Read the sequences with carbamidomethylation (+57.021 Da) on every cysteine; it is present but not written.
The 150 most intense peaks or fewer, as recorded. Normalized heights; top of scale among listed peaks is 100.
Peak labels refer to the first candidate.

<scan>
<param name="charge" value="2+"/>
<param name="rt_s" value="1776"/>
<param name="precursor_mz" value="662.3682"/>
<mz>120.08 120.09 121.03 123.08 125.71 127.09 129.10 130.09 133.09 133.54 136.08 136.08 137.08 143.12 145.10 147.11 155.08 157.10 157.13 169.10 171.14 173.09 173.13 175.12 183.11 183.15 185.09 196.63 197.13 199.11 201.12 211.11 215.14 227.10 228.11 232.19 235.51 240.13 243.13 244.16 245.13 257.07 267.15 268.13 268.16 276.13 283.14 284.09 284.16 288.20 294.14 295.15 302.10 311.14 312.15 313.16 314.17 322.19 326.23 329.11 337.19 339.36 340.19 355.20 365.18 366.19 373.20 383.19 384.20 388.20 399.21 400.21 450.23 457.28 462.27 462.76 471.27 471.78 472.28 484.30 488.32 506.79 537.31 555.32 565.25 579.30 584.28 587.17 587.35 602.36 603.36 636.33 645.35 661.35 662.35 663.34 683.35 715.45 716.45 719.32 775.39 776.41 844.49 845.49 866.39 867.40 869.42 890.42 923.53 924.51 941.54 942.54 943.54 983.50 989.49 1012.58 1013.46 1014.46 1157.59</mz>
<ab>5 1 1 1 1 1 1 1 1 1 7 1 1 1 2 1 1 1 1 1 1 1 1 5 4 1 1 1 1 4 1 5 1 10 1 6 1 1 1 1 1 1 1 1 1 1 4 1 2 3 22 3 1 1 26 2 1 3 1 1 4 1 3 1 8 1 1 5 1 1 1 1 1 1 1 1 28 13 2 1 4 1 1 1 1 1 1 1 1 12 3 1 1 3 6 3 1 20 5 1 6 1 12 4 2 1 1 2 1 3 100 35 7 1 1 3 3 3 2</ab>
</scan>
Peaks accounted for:
int TA-CO: 145.10
int TA-H2O: 155.08
int AP: 169.10
int TA: 173.09
int VT-CO: 173.13
y1: 175.12
a2: 183.11
int PE-CO: 199.11
int VT: 201.12
b2: 211.11
int EL-CO: 215.14
int PE: 227.10
int PE isotope: 228.11
int EL: 243.13
a3: 284.16
y2: 288.20
b3-H2O: 294.14
b3-H2O isotope: 295.15
b3: 312.15
b3 isotope: 313.16
int PEL: 340.19
a4: 355.20
b4-H2O: 365.18
b4-H2O isotope: 366.19
b4: 383.19
b4 isotope: 384.20
y8-H2O++: 462.27
y8-H2O++ isotope: 462.76
y8++: 471.27
y8++ isotope: 471.78
y8++ 2nd isotope: 472.28
y4: 488.32
y9++: 506.79
y5: 602.36
y5 isotope: 603.36
y6: 715.45
y6 isotope: 716.45
y7: 844.49
y7 isotope: 845.49
y8-H2O: 923.53
y8-NH3: 924.51
y8: 941.54
y8 isotope: 942.54
y8 2nd isotope: 943.54
y9: 1012.58
Best hit: (-17.03)-QVTAPELNSIIR (prob. 0.99)
Modified residues: cyclisation to pyroglutamate on the N-terminus
Precursor error: +1.8 ppm
Protein: TLE family member 5 (TLE5, Q08117)
Residues: 113-124
Order not shown by the fragments: Q1-V2, S9-I10

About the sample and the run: Material from Homo sapiens was analysed. Recorded for this sample: run type: fraction series; strain: HEK293; material: cells; fraction: 04. The protein sample was treated with trypsin for digestion. Precursor fragmentation: HCD.